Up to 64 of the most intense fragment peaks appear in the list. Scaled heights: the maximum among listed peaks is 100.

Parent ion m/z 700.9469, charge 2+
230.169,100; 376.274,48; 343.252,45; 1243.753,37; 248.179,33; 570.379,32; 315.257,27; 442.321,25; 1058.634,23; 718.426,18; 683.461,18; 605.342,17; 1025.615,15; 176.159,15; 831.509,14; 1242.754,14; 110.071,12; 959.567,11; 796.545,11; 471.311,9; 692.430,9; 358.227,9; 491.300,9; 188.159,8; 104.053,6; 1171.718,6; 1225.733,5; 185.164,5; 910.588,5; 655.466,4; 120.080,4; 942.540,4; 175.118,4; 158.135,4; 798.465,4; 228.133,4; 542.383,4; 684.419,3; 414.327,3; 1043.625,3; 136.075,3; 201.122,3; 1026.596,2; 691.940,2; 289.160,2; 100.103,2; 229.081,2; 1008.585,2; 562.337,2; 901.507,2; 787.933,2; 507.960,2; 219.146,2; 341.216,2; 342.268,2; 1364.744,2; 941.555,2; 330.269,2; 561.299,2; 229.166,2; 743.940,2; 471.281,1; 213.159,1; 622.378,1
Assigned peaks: [(228.133, "int. VQ"), (230.169, "cleaved tag"), (315.257, "a(1)"), (341.216, "int. VQL"), (343.252, "b(1)"), (376.274, "y(1)"), (414.327, "a(2)"), (442.321, "b(2)"), (471.281, "y(6)-H2O²⁺"), (491.300, "y(2)"), (542.383, "a(3)"), (570.379, "b(3)"), (605.342, "y(3)"), (655.466, "a(4)"), (683.461, "b(4)"), (691.940, "p-H2O²⁺"), (692.430, "p-NH3²⁺"), (718.426, "y(4)"), (796.545, "b(5)"), (831.509, "y(5)"), (910.588, "b(6)"), (941.555, "y(6)-H2O"), (942.540, "y(6)-NH3"), (959.567, "y(6)"), (1008.585, "b(7)-NH3"), (1025.615, "b(7)"), (1058.634, "y(7)")]
Top hit: (tmt)-IVQLLNDK(tmt)
Certainty: high
Alternatives: none
Modified residues: a TMT 6/10/11-plex tag on the N-terminus and a TMT 6/10/11-plex tag on K8 | Bond coverage: 7 of 7 | Organism: Nematostella vectensis | Observed mass: 1399.879 Da | Residues the ladder does not order: none

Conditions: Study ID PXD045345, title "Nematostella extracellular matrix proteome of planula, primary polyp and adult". Sampled organism(s): Nematostella vectensis. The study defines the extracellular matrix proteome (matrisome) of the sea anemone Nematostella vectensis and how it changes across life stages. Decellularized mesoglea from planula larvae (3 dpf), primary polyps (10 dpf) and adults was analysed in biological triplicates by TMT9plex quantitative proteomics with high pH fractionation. Enzyme used for proteolysis: trypsin. MS/MS acquired on Q Exactive.